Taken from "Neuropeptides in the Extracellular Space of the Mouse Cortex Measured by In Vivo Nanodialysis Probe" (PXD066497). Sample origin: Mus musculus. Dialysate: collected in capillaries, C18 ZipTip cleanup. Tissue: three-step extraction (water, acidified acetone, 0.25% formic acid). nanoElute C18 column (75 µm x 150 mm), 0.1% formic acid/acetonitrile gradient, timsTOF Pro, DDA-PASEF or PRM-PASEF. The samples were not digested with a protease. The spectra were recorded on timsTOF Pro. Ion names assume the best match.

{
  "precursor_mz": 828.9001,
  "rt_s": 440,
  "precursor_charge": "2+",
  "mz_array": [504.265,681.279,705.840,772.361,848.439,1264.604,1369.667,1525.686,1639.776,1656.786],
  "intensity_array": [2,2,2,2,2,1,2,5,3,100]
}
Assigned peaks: 504.27 (y4) | 848.44 (y7) | 1369.67 (y11) | 681.28 (b6) | 705.84 (b12^2+) | 1525.69 (b13) | 1264.60 (b11-NH3) | 1656.79 (parent)
Peptide matches:
  DATYETKESKKEDL - 90%
PTMs: none | Mass error: -2.0 ppm | Matched intensity: 96% | Precursor neutral mass: 1655.786 Da